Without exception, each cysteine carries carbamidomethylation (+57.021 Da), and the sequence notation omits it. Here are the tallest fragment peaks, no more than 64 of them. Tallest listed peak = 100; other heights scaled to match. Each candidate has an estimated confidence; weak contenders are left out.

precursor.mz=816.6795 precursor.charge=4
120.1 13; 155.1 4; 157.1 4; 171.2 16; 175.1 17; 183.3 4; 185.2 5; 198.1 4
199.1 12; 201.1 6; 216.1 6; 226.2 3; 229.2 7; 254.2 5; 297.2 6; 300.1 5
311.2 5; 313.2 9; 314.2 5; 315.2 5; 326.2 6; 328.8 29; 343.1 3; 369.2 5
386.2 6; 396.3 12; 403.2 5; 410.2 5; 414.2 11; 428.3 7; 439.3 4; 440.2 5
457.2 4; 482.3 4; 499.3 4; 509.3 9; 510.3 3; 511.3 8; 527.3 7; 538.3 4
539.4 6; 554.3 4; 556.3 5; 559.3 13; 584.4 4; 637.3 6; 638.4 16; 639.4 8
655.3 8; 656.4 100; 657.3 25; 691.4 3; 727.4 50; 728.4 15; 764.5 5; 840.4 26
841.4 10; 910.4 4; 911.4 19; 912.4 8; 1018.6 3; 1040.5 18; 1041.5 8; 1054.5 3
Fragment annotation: 120.1 [imm. F], 171.2 [a2], 175.1 [y1], 199.1 [b2], 313.2 [b3], 328.8 [y6(2+)], 396.3 [b4-H2O], 403.2 [y3], 414.2 [b4], 499.3 [a5], 509.3 [b5-H2O], 527.3 [b5], 556.3 [a6], 559.3 [y5], 584.4 [b6], 637.3 [b7-H2O], 638.4 [b7-NH3 or y6-H2O], 655.3 [b7], 656.4 [y6], 657.3 [y6+i], 727.4 [y7], 728.4 [y7+i], 840.4 [y8], 841.4 [y8+i], 910.4 [b19(2+)], 911.4 [y9], 912.4 [y9+i], 1040.5 [y10], 1041.5 [y10+i]
Candidates: {"VVNTLGAPIDGKGPVDNDGFSAVEAIAPGVIDR": "90%"}
Molecular formula: C143H231N39O48
Calculated monoisotopic mass: 3262.6834 Da
Share of listed intensity explained: 74%
Cleavages seen: 15 of 32
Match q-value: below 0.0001
Neutral mass: 3262.689 Da

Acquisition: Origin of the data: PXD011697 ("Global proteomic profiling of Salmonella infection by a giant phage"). The sample analysed here came from Salmonella phage SPN3US. Recorded for this sample: material: cells; medium: M9CA medium with glucose. Digested with trypsin. Mass spectrometer: Orbitrap Fusion Lumos. Low-resolution MS/MS; allow 0.5 m/z on fragment masses.